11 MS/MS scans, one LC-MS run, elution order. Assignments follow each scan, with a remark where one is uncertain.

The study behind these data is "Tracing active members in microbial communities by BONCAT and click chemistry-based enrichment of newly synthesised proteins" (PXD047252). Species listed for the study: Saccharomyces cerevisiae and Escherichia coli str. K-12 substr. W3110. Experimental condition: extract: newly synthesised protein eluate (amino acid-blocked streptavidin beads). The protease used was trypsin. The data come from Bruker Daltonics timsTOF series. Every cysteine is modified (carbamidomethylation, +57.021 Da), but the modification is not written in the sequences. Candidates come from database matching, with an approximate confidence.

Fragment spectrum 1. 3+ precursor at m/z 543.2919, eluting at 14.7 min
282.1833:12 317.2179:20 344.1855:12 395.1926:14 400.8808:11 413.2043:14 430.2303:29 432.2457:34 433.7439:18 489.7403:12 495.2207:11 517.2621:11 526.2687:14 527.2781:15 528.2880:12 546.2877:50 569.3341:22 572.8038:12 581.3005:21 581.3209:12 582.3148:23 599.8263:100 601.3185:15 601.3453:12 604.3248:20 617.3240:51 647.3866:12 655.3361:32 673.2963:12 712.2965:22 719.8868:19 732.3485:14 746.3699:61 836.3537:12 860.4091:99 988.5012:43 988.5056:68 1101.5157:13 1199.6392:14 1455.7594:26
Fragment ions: 317.2179 y3 | 413.2043 b4-NH3 | 430.2303 b4 | 432.2457 y4 | 527.2781 b5 | 546.2877 y5 | 599.8263 y11(2+) | 617.3240 y6 | 655.3361 y12-H2O(2+) | 719.8868 y13-NH3(2+) | 746.3699 y7 | 860.4091 y8 | 988.5056 y9
Peptide matches: {"ATKEPIKNEANN[Deamidated]GLK": "very strong"}
Modifications: deamidation on N12
Formula: C69H118N20O25
Precursor mass error: -2.3 ppm

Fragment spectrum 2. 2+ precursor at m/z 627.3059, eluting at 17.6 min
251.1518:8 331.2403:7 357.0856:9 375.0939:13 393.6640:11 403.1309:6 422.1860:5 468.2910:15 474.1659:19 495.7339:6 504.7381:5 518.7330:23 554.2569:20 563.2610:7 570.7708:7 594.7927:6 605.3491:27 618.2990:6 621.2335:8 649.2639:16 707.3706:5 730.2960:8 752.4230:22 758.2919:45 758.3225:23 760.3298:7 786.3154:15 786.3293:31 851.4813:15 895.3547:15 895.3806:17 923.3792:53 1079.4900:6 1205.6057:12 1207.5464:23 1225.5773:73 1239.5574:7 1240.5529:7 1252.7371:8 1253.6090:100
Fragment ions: 331.2403 y3 | 393.6640 b7(2+) | 403.1309 b4 | 468.2910 y4 | 518.7330 b9(2+) | 554.2569 b10(2+) | 605.3491 y5 | 618.2990 prec-H2O(2+) | 649.2639 b6 | 752.4230 y6 | 758.3225 a7 | 786.3293 b7 | 851.4813 y7 | 895.3806 a8 | 923.3792 b8 | 1253.6090 prec
Peptide matches: {"M[Oxidation]GS[Dehydrated]EVFHHLAK": "weak", "M[Oxidation]GSE[Dehydrated]VFHHLAK": "very weak"}
Localization is not certain.

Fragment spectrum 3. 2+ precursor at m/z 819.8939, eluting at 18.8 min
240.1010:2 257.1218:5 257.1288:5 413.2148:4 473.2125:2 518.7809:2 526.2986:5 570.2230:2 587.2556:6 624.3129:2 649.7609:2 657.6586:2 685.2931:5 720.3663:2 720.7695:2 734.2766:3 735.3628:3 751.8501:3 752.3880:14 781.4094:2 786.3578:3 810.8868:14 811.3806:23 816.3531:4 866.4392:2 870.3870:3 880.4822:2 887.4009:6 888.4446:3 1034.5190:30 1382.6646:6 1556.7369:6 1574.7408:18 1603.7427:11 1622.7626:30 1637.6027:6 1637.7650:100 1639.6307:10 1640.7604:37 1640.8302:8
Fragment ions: 240.1010 b2-NH3 | 257.1218 b2 | 413.2148 y3 | 473.2125 b4-H2O | 526.2986 y4 | 587.2556 b5-H2O | 685.2931 b6-NH3 | 735.3628 y6-NH3 | 752.3880 y6 | 810.8868 prec-H2O(2+) | 811.3806 prec-NH3(2+) | 866.4392 y7 | 870.3870 b8-NH3 | 887.4009 b8 | 1034.5190 y9 | 1382.6646 y12
Peptide matches: {"QQFSNPANPEIHEK": "strong"}
Modifications: none
Formula: C71H107N21O24
Precursor mass error: -4.0 ppm

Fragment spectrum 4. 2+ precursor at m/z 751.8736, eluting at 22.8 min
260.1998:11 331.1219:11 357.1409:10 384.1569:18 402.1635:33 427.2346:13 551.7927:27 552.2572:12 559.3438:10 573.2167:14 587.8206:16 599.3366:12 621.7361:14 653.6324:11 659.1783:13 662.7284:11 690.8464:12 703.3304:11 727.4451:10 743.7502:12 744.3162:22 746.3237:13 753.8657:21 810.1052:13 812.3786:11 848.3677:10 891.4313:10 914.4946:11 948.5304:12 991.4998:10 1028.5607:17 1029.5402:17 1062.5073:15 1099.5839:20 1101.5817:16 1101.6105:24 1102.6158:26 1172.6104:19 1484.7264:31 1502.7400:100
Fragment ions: 331.1219 b4 | 384.1569 b5-H2O | 402.1635 b5 | 1101.5817 y10 | 1172.6104 y11 | 1502.7400 prec
Peptide matches: {"TGGDAPDQTTTIVRA": "weak"}

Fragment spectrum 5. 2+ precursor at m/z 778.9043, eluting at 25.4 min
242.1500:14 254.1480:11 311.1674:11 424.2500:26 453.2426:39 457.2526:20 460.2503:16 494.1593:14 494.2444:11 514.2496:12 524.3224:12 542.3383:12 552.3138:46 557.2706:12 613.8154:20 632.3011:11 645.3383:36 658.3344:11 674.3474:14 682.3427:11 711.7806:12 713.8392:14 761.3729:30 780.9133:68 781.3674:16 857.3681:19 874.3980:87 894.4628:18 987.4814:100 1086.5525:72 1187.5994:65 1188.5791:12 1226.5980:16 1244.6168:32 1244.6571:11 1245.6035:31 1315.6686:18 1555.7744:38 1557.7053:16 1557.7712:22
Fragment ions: 242.1500 b3 | 453.2426 b6-H2O | 460.2503 y4 | 494.2444 y9(2+) | 552.3138 b7-H2O | 557.2706 y5-NH3 | 613.8154 y12-H2O(2+) | 645.3383 y6 | 658.3344 y13(2+) | 857.3681 y8-NH3 | 874.3980 y8 | 894.4628 b10-H2O | 987.4814 y9 | 1086.5525 y10 | 1187.5994 y11 | 1226.5980 y12-H2O | 1244.6168 y12 | 1315.6686 y13
Peptide matches: {"GALAGTVLNDANNQAK": "very strong"}
Modifications: none
Formula: C64H109N21O24
Precursor mass error: -0.9 ppm

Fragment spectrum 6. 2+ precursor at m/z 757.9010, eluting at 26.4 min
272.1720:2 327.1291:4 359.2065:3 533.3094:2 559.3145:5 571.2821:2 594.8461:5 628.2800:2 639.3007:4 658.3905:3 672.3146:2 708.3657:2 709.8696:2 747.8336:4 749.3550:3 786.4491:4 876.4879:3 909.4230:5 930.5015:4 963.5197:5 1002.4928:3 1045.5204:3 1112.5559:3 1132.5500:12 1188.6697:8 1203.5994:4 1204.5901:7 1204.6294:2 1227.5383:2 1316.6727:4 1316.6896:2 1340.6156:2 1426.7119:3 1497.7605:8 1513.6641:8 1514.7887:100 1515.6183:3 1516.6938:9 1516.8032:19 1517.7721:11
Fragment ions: 327.1291 b3 | 533.3094 y5 | 594.8461 y11(2+) | 639.3007 b6 | 876.4879 y8 | 963.5197 y9 | 1188.6697 y11 | 1514.7887 prec
Peptide matches: {"PNDPKSPFVTSGIR": "moderate"}

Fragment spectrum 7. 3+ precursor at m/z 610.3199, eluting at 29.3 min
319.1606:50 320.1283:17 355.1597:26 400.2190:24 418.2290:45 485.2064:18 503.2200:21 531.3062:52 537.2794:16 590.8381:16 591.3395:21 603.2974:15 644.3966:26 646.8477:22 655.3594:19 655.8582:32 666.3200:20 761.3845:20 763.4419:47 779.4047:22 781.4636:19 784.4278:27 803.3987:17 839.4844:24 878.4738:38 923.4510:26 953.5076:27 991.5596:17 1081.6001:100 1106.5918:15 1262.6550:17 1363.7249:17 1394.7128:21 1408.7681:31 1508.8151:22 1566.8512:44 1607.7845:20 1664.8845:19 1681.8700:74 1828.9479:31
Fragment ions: 319.1606 y3 | 320.1283 b3 | 400.2190 y4-H2O | 418.2290 y4 | 531.3062 y5 | 590.8381 y11(2+) | 591.3395 y11(2+) isotope | 644.3966 y6 | 646.8477 y12-NH3(2+) | 655.3594 y12(2+) | 781.4636 y7 | 953.5076 y9 | 1081.6001 y10 | 1394.7128 b13-NH3 | 1408.7681 y13 | 1566.8512 y15 | 1681.8700 y16 | 1828.9479 prec
Peptide matches: {"FDGTVEVKDGHLIVN[Deamidated]GK": "strong"}
Modifications: deamidation on N15
Formula: C81H129N21O27
Precursor mass error: +0.7 ppm

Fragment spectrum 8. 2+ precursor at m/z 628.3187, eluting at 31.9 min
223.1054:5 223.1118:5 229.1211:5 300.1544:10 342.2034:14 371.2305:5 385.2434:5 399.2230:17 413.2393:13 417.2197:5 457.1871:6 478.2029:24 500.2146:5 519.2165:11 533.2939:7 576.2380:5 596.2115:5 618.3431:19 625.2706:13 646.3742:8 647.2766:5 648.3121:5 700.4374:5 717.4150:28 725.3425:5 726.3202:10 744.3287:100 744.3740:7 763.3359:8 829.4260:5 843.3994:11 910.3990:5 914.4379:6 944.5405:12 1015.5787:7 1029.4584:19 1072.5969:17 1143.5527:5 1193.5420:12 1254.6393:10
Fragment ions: 300.1544 int. LDA | 342.2034 b3 | 385.2434 a4 | 399.2230 int. LDAV | 413.2393 b4 | 478.2029 int. PAGHD | 519.2165 y4 | 576.2380 y5 | 625.2706 int. PAGHDF | 647.2766 y6 | 726.3202 y7-H2O | 744.3287 y7 | 843.3994 y8 | 914.4379 y9 | 1029.4584 y10
Peptide matches: {"ILDAVPAGHDFT": "very strong"}
Modifications: none
Formula: C57H86N14O18
Precursor mass error: -1.3 ppm

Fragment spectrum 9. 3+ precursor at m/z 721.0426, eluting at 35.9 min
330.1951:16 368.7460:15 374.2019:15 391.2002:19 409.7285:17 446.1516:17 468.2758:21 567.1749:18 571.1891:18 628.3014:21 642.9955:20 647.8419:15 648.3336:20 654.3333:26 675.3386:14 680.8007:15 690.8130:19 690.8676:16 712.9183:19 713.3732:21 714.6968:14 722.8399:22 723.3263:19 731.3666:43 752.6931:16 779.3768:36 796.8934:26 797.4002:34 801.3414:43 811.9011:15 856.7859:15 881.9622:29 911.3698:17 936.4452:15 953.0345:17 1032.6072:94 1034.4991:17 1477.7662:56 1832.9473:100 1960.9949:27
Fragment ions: 446.1516 int. QSDD | 468.2758 y8(2+) | 654.3333 y18(3+) | 675.3386 y12(2+) | 1032.6072 y9 | 1477.7662 y13 | 1832.9473 y17 | 1960.9949 y18
Peptide matches: {"SLQAGLNQSDDPAEIAKYLK": "weak"}

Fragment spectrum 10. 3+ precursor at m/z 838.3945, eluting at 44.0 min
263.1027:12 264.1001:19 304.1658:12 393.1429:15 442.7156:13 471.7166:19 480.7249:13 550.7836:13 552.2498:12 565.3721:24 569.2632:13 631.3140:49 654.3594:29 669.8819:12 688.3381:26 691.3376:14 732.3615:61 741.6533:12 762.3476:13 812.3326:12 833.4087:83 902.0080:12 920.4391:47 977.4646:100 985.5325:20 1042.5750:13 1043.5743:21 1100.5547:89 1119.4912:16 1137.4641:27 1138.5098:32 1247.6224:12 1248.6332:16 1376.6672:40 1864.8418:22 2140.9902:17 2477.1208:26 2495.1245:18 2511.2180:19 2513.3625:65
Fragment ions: 263.1027 int. FD | 480.7249 y9-NH3(2+) | 565.3721 b5 | 631.3140 y5 | 732.3615 y6 | 833.4087 y7 | 920.4391 y8 | 977.4646 y9 | 985.5325 b9 | 1100.5547 b10 | 1119.4912 y10-H2O | 1247.6224 b11 | 1248.6332 b11 isotope | 1376.6672 b12 | 1864.8418 b17-H2O
Peptide matches: {"IPLLQN[Deamidated]GTFDFECGSTTNNVER": "strong"}
Modifications: deamidation on N6
Formula: C107H165N29O39S
Precursor mass error: +3.0 ppm

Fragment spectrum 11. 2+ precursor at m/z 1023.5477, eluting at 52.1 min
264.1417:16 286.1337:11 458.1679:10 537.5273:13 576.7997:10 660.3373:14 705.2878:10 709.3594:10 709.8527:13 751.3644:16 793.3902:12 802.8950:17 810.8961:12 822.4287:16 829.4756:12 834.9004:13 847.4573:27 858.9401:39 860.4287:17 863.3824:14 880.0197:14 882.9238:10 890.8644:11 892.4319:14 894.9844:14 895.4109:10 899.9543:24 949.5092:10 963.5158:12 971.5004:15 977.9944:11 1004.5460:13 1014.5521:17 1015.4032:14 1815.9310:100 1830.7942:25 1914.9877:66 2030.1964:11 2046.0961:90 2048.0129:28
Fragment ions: 709.3594 b13(2+) | 793.3902 b15-H2O(2+) | 829.4756 y8 | 847.4573 b7 | 858.9401 b16(2+) | 899.9543 b17-NH3(2+) | 949.5092 b18-NH3(2+) | 1014.5521 prec-H2O(2+) | 1815.9310 b17 | 1914.9877 b18 | 2046.0961 prec
Peptide matches: {"LVKDYLDGVDVAEGELVVL": "weak"}